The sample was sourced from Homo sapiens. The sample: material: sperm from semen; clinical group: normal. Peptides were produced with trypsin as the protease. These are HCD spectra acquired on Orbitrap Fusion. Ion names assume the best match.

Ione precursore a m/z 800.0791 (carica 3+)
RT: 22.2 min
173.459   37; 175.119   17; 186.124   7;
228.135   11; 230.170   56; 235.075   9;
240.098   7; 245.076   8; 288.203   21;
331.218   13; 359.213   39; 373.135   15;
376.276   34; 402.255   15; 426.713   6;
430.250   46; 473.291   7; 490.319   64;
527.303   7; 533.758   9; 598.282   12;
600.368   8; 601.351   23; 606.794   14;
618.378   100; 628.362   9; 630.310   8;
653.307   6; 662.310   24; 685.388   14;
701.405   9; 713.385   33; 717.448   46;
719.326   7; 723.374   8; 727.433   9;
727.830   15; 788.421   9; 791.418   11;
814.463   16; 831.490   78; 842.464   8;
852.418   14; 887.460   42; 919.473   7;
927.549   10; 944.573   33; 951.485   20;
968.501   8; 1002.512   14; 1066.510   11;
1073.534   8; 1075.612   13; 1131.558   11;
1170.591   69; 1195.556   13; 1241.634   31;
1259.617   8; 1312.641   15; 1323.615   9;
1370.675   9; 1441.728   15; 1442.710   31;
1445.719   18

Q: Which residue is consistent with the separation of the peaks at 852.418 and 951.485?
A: Delta = 99.067; match: valine (V) (residue mass 99.068).

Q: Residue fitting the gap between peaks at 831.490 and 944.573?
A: Peak-to-peak difference 113.083; matches leucine or isoleucine (L/I), residue mass 113.084.

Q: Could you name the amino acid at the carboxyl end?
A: K, lysine.

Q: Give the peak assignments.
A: 228.135 -> internal LN | 230.170 -> whole tag | 235.075 -> b2 | 245.076 -> internal DE | 373.135 -> internal DEQ | 376.276 -> y1 | 426.713 -> b5^2 | 473.291 -> y2-17 | 490.319 -> y2 | 533.758 -> b7^2 | 598.282 -> b8^2 | 600.368 -> y3-18 | 601.351 -> y3-17 | 618.378 -> y3 | 653.307 -> b9-18^2 | 662.310 -> b9^2 | 701.405 -> internal K[TMT6plex]EVD | 717.448 -> y4 | 723.374 -> b4 | 727.830 -> b10^2 | 788.421 -> b5-64 | 814.463 -> y5-17 | 831.490 -> y5 | 852.418 -> b5 | 927.549 -> y6-17 | 944.573 -> y6 | 951.485 -> b6 | 1002.512 -> b7-64 | 1066.510 -> b7 | 1075.612 -> y7 | 1131.558 -> b8-64 | 1195.556 -> b8 | 1259.617 -> b9-64 | 1323.615 -> b9

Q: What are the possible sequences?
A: M[Oxidation]SMK[TMT6plex]EVDEQMLNVQNK[TMT6plex] - 95%; alternatively MSM[Oxidation]K[TMT6plex]EVDEQMLNVQNK[TMT6plex] - 5%
The site of the modification is ambiguous.

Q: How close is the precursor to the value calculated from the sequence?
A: Taking 800.0775 as the calculated m/z, the error equals +2.0 ppm.

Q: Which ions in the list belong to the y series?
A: y1, y2, y3, y4, y5, y6 and y7.